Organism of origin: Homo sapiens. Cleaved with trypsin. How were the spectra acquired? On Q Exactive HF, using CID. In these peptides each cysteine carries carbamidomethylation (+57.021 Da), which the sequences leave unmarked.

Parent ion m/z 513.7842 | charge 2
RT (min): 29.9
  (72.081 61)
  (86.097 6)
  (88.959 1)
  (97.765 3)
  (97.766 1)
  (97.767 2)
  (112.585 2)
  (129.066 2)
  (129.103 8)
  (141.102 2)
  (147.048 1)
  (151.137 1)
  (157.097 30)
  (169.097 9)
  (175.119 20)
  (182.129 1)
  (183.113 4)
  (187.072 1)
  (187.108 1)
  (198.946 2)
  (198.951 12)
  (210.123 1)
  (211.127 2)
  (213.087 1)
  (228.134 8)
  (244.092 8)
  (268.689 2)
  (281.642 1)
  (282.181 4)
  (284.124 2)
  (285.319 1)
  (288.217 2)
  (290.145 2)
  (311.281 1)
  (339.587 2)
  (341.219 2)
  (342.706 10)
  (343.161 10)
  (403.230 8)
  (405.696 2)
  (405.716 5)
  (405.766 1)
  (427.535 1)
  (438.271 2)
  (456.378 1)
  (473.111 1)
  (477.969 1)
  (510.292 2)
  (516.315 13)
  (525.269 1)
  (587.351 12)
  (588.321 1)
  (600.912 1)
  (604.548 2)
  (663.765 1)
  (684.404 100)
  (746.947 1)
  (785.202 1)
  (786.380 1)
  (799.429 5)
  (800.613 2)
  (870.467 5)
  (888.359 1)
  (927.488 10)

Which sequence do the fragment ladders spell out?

The precursor m/z of 513.7842 at charge 2+ translates to a neutral mass of 1025.554 Da.

With water plus a proton (19.018) as the starting point, the y ladder from the C-terminus reads:
y1 175.119: +156.101 = R
y2 290.145: +115.026 = D
y3 403.230: +113.085 = L/I
y4 516.315: +113.085 = L/I
y5 587.351: +71.036 = A
y6 684.404: +97.053 = P
y7 799.429: +115.025 = D
y8 870.467: +71.038 = A
y9 927.488: +57.021 = G
From the final y ion to the whole peptide (MH+): 99.07 = V

The b series is read from the N-terminus and starts from a proton (1.007):
b 157.097: +156.090 = a gap that could be R, or G + V
b 228.134: +71.037 = A
b 343.161: +115.027 = D

Answer: the peptide is VGADPALLDR, with calculated mass 1025.551 Da. The mass differences alone cannot distinguish L from I.

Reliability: 99%
Peaks accounted for: immonium V 72.081, immonium L/I 86.097, int GA 129.066, a2 129.103, int PA-CO 141.102, b2 157.097, int PA 169.097, y1 175.119, int AD 187.072, b3-H2O 210.123, int DP 213.087, b3 228.134, int GAD 244.092, int PAL 282.181, int ADP 284.124, y2 290.145, y6²⁺ 342.706, b4 343.161, y3 403.230, int PALLD 510.292, y4 516.315, y5 587.351, y6 684.404, y7 799.429, y8 870.467, y9 927.488